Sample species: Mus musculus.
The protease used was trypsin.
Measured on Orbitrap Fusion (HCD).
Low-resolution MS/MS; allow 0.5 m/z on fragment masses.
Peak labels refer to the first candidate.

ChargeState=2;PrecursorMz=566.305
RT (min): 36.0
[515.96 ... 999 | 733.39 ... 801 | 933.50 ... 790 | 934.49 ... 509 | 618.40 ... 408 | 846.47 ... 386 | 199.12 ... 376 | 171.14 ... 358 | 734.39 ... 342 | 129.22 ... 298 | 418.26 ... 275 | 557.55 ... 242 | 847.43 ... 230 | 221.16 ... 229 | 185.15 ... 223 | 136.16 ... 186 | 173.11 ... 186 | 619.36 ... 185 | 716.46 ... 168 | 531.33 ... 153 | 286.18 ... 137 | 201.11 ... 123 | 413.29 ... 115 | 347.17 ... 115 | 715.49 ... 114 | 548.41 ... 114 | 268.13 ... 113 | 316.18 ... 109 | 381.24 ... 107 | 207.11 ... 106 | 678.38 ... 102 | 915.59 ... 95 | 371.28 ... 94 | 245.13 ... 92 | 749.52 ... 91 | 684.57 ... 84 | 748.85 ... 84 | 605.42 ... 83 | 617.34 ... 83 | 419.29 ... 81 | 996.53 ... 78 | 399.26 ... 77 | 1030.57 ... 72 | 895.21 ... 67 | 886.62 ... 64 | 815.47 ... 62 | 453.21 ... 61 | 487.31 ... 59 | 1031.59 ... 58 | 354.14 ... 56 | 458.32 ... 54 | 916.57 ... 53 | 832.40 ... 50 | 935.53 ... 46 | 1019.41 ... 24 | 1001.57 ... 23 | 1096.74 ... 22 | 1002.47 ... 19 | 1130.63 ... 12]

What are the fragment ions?
- 347.17: y3 +ATR
- 418.26: y4 +A
- 531.33: y5 +I
- 618.40: y6 +S
- 733.39: y7 +D
- 846.47: y8 +L
- 933.50: y9 +S
- 1030.57: y10 +P
- 515.96: y10²⁺
- 199.12: b2 +TP
- 286.18: b3 +S
- 399.26: b4 +L
- 716.46: y7-NH3
- 915.59: y9-H2O
- 458.32: y9-H2O²⁺
- 268.13: b3-H2O
- 381.24: b4-H2O
- 171.14: a2
- 371.28: a4
- 557.55: prec-H2O²⁺
- 419.29: y4 M+1
- 619.36: y6 M+1
- 734.39: y7 M+1
- 847.43: y8 M+1
- 934.49: y9 M+1
- 1031.59: y10 M+1

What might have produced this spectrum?
TPSLDSIAATR 0.99

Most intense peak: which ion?
The signal at m/z 515.96 corresponds to y10²⁺, namely the last 10 residues (PSLDSIAATR), charge 2+.

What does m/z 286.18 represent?
The annotation at m/z 286.18 is b3, which stands for the first 3 residues (TPS), charge 1+.

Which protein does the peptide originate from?
Angiomotin-like protein 2 (Amotl2, Q8K371), residues 750 to 760.

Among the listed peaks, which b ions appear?
b2, b3 and b4.